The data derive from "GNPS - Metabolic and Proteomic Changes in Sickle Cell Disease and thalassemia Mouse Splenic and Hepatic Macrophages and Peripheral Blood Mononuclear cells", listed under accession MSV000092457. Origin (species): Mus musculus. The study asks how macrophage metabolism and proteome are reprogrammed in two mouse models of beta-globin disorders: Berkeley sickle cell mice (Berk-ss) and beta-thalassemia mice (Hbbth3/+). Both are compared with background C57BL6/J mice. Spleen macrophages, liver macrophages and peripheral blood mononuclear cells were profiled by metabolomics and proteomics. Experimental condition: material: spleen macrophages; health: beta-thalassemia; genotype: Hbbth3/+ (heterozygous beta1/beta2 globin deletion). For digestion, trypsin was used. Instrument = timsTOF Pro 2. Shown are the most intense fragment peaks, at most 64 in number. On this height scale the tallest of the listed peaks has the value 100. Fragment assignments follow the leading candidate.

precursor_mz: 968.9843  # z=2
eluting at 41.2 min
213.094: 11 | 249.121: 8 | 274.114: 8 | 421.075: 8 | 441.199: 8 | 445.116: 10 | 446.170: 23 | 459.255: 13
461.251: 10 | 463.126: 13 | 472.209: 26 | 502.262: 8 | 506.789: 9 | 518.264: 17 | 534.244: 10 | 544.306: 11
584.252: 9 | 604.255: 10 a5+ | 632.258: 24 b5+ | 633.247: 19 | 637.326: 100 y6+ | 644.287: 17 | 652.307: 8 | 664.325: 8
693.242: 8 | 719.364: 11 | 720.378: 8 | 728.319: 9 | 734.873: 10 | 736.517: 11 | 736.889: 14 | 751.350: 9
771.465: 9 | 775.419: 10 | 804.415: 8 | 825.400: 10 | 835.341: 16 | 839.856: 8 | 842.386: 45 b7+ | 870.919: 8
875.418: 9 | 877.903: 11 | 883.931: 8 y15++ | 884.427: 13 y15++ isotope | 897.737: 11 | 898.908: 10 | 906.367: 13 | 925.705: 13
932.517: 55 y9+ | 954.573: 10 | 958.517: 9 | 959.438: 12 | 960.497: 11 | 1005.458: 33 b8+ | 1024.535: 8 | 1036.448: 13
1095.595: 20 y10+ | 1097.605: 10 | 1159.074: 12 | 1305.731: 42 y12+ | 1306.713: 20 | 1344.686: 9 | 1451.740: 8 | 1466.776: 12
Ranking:
1. VAWDC[+57.0215]PIYPVVPVHLDG - 80%